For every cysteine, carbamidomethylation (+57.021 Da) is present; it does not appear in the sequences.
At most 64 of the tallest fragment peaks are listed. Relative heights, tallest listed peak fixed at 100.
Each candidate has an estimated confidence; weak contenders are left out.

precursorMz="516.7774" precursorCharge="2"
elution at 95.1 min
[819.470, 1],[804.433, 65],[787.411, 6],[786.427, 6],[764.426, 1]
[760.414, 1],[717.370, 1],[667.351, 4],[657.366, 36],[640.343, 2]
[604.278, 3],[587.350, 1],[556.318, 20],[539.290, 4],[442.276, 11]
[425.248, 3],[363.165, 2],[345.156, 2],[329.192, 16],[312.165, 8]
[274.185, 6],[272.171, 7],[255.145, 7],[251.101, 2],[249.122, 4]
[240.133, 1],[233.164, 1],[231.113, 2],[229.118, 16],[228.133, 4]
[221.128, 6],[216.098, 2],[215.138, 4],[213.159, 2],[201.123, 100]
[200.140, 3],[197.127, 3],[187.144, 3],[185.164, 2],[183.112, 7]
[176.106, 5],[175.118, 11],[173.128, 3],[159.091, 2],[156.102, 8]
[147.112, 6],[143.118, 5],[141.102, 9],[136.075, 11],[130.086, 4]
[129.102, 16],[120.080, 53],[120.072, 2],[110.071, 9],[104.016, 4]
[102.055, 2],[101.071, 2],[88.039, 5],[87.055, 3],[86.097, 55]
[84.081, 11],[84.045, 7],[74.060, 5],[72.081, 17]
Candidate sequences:
  DIFTNLGPR 99%
Formula: C46H73N13O14
Monoisotopic mass: 1031.5400 Da
Precursor error: +0.2 ppm
Share of listed intensity explained: 73%
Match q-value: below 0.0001
Species: Mytilus edulis
Observed mass: 1031.540 Da
Order taken from the database: D1-I2
Explained peaks: 201.12 [a2], 804.43 [y7], 86.10 [imm(L/I)], 120.08 [imm(F)], 657.37 [y6], 556.32 [y5], 229.12 [b2], 329.19 [y3], 175.12 [y1], 442.28 [y4], 312.17 [y3-NH3], 255.15 [y2-NH3], 272.17 [y2], 221.13 [internal-FT-CO], 786.43 [y7-H2O], 787.41 [y7-NH3], 74.06 [imm(T)], 88.04 [a1], 249.12 [internal-FT], 228.13 [internal-NL], 539.29 [y5-NH3], 87.06 [imm(N)], 200.14 [internal-NL-CO], 425.25 [y4-NH3], 363.17 [internal-FTN], 345.16 [internal-FTN-H2O], 231.11 [internal-FT-H2O], 216.10 [internal-TN], 640.34 [y6-NH3]

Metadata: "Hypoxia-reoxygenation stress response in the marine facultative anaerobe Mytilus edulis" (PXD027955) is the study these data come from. Species of origin: Mytilus edulis. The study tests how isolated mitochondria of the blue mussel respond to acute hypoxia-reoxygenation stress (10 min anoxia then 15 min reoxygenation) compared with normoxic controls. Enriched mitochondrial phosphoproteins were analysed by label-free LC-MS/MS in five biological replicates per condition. Recorded for this sample: material: digestive gland mitochondria; extract: phosphoprotein enrichment; treatment: normoxic control. Proteins were cut into peptides with trypsin. Note that the instrument was Q Exactive.